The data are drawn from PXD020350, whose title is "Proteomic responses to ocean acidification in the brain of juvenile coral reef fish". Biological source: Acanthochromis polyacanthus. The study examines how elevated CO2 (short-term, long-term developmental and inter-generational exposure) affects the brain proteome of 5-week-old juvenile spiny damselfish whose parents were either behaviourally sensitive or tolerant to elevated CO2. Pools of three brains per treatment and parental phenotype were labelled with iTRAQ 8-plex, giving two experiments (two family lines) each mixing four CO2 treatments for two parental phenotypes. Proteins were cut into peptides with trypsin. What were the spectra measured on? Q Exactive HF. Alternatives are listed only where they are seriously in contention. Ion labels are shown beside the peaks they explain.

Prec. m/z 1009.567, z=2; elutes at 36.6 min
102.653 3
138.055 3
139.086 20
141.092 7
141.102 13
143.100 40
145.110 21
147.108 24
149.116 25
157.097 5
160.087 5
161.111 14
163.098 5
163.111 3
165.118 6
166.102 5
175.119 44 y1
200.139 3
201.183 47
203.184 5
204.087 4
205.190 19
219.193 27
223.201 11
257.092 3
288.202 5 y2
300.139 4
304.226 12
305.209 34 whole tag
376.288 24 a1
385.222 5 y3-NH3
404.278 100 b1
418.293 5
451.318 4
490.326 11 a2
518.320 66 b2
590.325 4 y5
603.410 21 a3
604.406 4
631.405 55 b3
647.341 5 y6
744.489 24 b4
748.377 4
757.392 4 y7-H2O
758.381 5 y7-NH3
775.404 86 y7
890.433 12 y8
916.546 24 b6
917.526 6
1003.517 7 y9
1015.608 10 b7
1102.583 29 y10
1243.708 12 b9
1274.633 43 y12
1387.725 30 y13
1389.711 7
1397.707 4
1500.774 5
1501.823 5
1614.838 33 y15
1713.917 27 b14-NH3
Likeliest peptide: (itraq8)-VNIIGDVIDQGSTNLR
Probability: 0.90
Lower-ranked matches: nothing close
Molecular formula: C79[13C]7H148N25[15N]O29 | Calculated monoisotopic mass: 2017.1111 Da | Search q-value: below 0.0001 | Order taken from the database: G5-D6, S12-N14